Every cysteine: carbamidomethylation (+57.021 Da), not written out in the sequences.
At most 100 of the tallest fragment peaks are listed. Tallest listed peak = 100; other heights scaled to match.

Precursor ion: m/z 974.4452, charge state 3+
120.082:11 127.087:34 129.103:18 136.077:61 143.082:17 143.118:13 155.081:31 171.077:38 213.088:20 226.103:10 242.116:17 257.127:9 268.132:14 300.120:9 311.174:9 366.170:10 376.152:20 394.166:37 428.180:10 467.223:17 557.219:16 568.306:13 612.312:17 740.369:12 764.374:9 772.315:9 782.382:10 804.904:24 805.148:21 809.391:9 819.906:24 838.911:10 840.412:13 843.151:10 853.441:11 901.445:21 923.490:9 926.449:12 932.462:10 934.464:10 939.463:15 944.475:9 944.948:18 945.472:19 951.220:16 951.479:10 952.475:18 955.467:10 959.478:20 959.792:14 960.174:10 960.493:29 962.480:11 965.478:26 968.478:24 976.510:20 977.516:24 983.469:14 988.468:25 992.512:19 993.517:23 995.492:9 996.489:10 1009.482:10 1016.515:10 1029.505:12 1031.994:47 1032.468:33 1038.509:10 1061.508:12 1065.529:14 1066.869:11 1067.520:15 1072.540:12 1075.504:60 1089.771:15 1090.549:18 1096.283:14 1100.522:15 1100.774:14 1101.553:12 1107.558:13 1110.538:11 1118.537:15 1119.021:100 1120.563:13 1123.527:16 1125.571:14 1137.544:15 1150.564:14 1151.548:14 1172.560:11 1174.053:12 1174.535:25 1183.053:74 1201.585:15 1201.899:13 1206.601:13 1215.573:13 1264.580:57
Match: (ac)-STYYQSSSSSYGGGLGAGSGGGSYRVSSGR
Match confidence: 90%
Modifications: acetylation on the N-terminus
Matched intensity: 38%
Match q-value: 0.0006
Protein: Keratin, type I cytoskeletal 19-like (LOC110074850, A0ABM5GRU0)
Taxon: Pogona vitticeps
Neutral mass: 2920.314 Da
Explained peaks:
968.478: y9
819.906: y19++
901.445: y20++
944.948: y21++
988.468: y22++
1031.994: y23++
1075.504: y24++
1119.021: y25++
1183.053: y26++
1264.580: y27++
394.166: b3
557.219: b4
772.315: b6
951.479: y9-NH3
1065.529: y11-NH3
1151.548: y12-H2O
782.382: y18-H2O++
1174.053: y26-H2O++
1174.535: y26-NH3++
213.088: b2-H2O
376.152: b3-H2O
366.170: a3
136.077: immonium Y

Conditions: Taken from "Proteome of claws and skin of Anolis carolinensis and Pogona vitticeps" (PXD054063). Species in the dataset: Anolis carolinensis and Pogona vitticeps. Recorded for this sample: material: back skin. Protein digestion was performed with trypsin. Acquisition: HCD on Orbitrap Exploris 480.